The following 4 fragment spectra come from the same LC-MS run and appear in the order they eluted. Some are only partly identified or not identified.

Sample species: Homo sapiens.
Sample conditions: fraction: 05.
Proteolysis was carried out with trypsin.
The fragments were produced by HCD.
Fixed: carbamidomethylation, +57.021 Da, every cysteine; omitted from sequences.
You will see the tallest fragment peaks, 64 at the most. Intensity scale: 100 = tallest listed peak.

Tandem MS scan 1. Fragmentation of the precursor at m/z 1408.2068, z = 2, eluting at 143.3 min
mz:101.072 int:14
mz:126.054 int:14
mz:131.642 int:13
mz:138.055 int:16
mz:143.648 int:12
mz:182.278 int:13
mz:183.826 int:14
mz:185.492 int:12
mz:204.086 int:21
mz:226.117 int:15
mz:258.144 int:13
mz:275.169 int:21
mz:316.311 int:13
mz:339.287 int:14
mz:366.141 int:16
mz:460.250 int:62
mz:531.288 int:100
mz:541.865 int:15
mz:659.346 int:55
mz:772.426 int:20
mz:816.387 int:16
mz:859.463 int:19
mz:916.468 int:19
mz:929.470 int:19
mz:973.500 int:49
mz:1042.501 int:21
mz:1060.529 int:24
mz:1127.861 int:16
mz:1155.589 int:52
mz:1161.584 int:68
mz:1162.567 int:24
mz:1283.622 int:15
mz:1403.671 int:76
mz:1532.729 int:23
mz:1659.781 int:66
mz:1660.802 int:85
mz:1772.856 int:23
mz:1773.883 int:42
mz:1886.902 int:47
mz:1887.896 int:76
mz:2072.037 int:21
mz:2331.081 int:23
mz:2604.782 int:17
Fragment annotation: 275.169 y2, 460.250 y4, 531.288 y5, 659.346 y6, 772.426 y7, 859.463 y8, 916.468 y9, 973.500 y10, 1060.529 y11, 1161.584 y12, 1403.671 y14, 1659.781 y16, 1772.856 y17, 1886.902 y18, 1042.501 b11, 1155.589 b12, 258.144 y2-NH3, 226.117 b3-H2O, 101.072 imm. Q, 1887.896 y18 M+1
Matches:
1. VSGLQGSDALNIQQNQTSGGSLQAGQQK with an M+1 precursor | likely
2. VSGLQGSDALNIQQ[Deamidated]NQTSGGSLQAGQQK | unlikely
Protein: Transcription factor Sp1 (SP1, P08047); Observed mass: 2814.399 Da (M+1 peak)

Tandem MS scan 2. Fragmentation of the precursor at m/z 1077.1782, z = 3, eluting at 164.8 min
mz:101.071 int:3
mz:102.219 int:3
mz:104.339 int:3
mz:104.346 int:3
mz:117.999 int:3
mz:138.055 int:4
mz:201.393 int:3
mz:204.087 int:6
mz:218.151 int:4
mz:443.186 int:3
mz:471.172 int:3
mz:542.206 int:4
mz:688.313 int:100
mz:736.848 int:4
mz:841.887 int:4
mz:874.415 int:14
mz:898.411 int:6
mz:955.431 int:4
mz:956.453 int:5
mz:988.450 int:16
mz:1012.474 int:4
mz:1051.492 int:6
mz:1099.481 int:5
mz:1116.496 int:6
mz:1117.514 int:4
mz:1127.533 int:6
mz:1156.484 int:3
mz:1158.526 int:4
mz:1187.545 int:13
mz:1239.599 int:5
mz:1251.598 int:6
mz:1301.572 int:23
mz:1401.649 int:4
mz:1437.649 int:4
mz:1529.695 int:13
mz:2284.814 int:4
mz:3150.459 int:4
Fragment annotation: 218.151 y2, 688.313 y6, 874.415 y8, 988.450 y9, 1116.496 y10, 1187.545 y11, 1301.572 y12, 1529.695 y14, 736.848 b13++, 1099.481 y10-NH3, 955.431 b8-NH3, 1012.474 b9-NH3, 1239.599 b11-NH3, 841.887 b15-NH3++, 101.071 a1, 471.172 internal-PDEE, 542.206 internal-PDEEA
Matches:
1. QKQEEESLGQVTDQVEVNAQNSVPDEEAK with an M+1 precursor | probable
Modifications: none; Formula: C132H214N38O56; Protein: Caldesmon (CALD1, Q05682); Observed mass: 3228.513 Da (M+1 peak); Order not fixed by the main ion series: Q1-D13, Q14-V15, E16-V17, S22-V23, P24-E27, A28-K29

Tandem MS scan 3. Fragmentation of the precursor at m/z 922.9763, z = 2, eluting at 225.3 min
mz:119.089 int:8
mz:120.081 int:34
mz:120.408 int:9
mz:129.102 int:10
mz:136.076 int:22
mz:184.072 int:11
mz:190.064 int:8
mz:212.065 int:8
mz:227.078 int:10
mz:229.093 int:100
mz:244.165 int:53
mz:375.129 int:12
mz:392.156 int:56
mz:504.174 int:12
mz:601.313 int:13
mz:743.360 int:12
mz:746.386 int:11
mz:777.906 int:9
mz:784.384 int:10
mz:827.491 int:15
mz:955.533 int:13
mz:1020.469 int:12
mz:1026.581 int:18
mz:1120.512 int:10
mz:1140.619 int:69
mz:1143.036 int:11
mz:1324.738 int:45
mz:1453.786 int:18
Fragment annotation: 244.165 y2, 601.313 y5, 827.491 y7, 955.533 y8, 1026.581 y9, 1140.619 y10, 1324.738 y12, 1453.786 y13, 229.093 b2, 392.156 b3, 129.102 y1-H2O, 212.065 b2-NH3, 375.129 b3-NH3, 504.174 b4-NH3, 136.076 imm. Y
Matches:
1. NNYEALNAQLLDELPK | confident
Modifications: none; Formula: C81H129N21O28; Protein: Dynamin-binding protein (DNMBP, Q6XZF7); Observed mass: 1843.938 Da; Order not fixed by the main ion series: A5-L6, D12-L14, P15-K16

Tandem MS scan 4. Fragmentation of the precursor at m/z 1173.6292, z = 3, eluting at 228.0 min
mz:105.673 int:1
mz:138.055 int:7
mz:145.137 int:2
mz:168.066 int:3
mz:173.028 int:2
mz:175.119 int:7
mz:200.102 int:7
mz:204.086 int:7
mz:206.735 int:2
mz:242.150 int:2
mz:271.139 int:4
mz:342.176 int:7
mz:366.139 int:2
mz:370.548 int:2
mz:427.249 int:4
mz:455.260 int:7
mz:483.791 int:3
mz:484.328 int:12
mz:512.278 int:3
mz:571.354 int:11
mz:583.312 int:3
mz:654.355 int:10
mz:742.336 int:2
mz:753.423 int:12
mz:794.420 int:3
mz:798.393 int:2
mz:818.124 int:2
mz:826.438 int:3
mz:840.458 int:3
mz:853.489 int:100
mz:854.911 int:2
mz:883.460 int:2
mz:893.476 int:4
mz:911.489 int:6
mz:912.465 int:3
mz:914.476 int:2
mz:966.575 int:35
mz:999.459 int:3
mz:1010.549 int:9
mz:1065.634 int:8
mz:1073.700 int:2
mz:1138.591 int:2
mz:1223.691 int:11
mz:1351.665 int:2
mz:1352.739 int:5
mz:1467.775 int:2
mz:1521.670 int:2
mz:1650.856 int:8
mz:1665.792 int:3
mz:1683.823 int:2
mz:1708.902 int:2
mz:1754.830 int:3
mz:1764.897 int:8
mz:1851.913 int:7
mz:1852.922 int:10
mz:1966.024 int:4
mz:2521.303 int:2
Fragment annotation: 175.119 y1, 484.328 y4, 571.354 y5, 853.489 y8, 427.249 y8++, 966.575 y9, 483.791 y9++, 1065.634 y10, 1223.691 y12, 1352.739 y13, 1467.775 y14, 826.438 y16++, 1708.902 y17, 883.460 y18++, 1852.922 y19, 1966.024 y20, 200.102 b2, 271.139 b3, 342.176 b4, 455.260 b5, 583.312 b6, 654.355 b7, 753.423 b8, 840.458 b9, 911.489 b10, 1010.549 b11, 1138.591 y24-H2O++, 893.476 b10-H2O, 242.150 internal-LQ
Matches:
1. AQAALQAVSAVQSGSLALSGGPSN[Deamidated]EGTVLPGQSPVLR | probable
2. AQAALQAVSAVQSGSLALSGGPSNEGTVLPGQSPVLR with an M+1 precursor | unlikely
Modifications: deamidation on N24; Formula: C150H252N44O53; Protein: Polypyrimidine tract-binding protein 3 (PTBP3, O95758); Observed mass: 3517.866 Da; Order not fixed by the main ion series: A1-Q2, Q12-A17, P22-S23, G26-T27, P30-Q32, P34-L36